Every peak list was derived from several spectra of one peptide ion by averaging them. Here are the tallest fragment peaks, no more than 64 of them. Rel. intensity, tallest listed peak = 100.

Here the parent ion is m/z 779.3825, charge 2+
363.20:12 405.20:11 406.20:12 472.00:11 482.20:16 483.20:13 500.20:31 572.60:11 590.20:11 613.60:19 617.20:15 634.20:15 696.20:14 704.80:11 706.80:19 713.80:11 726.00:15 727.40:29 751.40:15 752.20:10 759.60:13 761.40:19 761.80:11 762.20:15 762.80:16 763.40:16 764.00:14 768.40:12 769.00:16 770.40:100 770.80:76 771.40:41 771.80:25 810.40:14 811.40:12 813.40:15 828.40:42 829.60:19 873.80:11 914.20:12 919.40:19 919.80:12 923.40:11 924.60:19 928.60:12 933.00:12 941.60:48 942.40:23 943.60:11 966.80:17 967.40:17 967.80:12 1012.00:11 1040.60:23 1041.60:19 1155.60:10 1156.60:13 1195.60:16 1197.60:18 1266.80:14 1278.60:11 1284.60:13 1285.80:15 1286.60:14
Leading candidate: LC[Carbamidomethyl]EDVLTNIHTDK
Estimated confidence: confident
Modified residues: carbamidomethylation on C2
Calculated monoisotopic mass: 1556.7505 Da
Matched intensity: 37%
Backbone bonds with an ion: 7 of 12
Source protein: Protein NipSnap homolog 2 (nipsnap2, Q9PU58)
Residues: 92-104
Protein's organism: Danio rerio
Matched peaks: {"y(3)": 363.20, "y(4) or b(4)-18": 500.20, "b(5)": 617.20, "y(6)": 727.40, "p-18^2": 770.40, "y(7)-18": 810.40, "b(7)-18": 813.40, "y(7)": 828.40, "y(7)+i": 829.60, "y(8)": 941.60, "y(8)+i": 942.40, "y(9)": 1040.60, "y(9)+i": 1041.60, "y(10)": 1155.60, "b(10)": 1195.60, "b(11)-18": 1278.60, "y(11)": 1284.60}

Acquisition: Source organism: Danio rerio. The technique used to fragment the peptides was CID. Fragment tolerance: 0.5 m/z.